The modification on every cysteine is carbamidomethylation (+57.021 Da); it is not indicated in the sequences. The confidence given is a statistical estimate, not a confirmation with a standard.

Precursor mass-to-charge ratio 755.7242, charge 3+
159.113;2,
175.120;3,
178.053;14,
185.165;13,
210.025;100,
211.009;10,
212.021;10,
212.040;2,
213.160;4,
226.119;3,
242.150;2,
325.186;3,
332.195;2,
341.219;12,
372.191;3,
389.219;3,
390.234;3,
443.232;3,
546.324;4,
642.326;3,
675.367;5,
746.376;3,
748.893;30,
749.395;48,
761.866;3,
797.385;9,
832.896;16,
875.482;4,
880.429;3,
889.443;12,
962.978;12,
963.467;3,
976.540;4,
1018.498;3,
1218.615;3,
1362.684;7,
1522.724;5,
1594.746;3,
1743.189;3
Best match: VLQFIAACSGNQTTVEGVKDK 0.99
Molecular formula: C97H161N27O33S
Precursor error: +1.6 ppm
Backbone bonds with an ion: 13 of 20
Annotated peaks: y3 at 390.234, y5 at 546.324, y6 at 675.367, y8 at 875.482, y9 at 976.540, y11 at 1218.615, y13 at 1362.684, y14 at 1522.724, y14 2+ at 761.866, y15 2+ at 797.385, y16 2+ at 832.896, y17 2+ at 889.443, y18 2+ at 962.978, b2 at 213.160, b3 at 341.219, y17-H2O 2+ at 880.429, y19-NH3 2+ at 1018.498, a2 at 185.165, int(FIA) at 332.195, int(LQF) at 389.219

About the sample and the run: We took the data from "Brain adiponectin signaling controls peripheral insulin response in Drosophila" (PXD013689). Sample: Drosophila melanogaster. The sample: material: whole larvae lysate; extract: anti-Myc immunoprecipitation. Proteins were cut into peptides with trypsin. Acquired on Q Exactive.